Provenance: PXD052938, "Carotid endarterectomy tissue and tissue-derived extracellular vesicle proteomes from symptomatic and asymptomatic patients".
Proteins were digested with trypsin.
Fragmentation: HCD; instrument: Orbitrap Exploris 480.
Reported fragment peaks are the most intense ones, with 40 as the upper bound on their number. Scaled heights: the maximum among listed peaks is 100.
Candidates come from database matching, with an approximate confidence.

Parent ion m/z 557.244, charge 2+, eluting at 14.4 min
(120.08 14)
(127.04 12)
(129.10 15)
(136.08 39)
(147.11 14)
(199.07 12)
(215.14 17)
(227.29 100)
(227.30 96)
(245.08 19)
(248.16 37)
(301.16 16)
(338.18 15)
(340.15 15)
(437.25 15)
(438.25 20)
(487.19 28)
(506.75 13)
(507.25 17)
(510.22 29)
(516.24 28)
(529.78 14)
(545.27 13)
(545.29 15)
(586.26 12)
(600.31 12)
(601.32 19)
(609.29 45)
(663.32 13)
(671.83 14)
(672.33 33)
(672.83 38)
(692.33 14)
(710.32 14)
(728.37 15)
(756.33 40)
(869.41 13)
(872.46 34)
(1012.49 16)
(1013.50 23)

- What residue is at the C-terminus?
  Lysine, i.e. K.

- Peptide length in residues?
  It contains 9 residues.

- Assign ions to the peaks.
  y1-H2O at 129.10, y1 at 147.11, b2 at 245.08, y2 at 248.16, b3-H2O at 340.15, b4-H2O at 487.19, y4 at 510.22, y5-CH4SO at 545.29, b5-H2O at 586.26, y5 at 609.29, y6-CH4SO at 692.33, y6 at 756.33, y7 at 869.41

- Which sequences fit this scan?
  EDIM(+15.99)VM(+15.99)DTK
Estimated confidence: 99%

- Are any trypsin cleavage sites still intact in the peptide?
  Zero missed sites.

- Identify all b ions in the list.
  b2.

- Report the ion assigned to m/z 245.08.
  The ion b2 gives the peak at m/z 245.08; it corresponds to the first 2 residues (ED), charge 1+.